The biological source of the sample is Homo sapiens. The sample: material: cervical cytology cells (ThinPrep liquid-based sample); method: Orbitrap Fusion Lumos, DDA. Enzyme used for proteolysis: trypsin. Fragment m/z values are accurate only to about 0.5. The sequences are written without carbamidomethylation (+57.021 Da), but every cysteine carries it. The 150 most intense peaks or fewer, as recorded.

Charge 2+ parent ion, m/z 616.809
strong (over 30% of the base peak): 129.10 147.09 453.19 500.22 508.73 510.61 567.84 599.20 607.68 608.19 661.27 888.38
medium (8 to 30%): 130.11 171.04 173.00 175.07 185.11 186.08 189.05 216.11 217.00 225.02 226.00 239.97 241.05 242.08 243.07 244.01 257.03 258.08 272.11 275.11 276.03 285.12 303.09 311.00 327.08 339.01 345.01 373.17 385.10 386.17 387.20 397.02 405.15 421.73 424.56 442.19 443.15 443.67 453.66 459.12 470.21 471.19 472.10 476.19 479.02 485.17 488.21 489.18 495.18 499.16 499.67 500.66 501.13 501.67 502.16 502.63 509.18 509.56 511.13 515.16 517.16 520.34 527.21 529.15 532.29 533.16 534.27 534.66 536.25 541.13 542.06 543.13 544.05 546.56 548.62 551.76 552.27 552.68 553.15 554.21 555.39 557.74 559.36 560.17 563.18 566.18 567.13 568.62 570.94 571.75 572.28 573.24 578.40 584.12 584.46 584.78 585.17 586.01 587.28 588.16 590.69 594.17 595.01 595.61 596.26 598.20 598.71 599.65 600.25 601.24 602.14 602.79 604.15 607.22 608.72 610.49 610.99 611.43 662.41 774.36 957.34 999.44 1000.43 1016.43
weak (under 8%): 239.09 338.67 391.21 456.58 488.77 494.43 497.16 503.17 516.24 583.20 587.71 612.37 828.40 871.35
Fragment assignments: 147.09 [y1], 276.03 [y2], 405.15 [y3], 476.19 [y4], 661.27 [y6], 774.36 [y7], 888.38 [y8], 1016.43 [y9], 508.73 [y9++], 217.00 [b2], 345.01 [b3], 459.12 [b4], 572.28 [b5], 828.40 [b8], 957.34 [b9], 129.10 [y1-H2O], 258.08 [y2-H2O], 871.35 [y8-NH3], 327.08 [b3-H2O], 189.05 [a2], 608.19 [parent-H2O++], 662.41 [y6 M+1]
Call: TDQNLGKAEEK
Confidence: 99%
Mods: none; Intensity explained: 24%; Backbone bonds with an ion: 8 of 10; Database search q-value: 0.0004; Source protein: Serine protease inhibitor Kazal-type 5 (SPINK5, Q9NQ38); Location: 276-286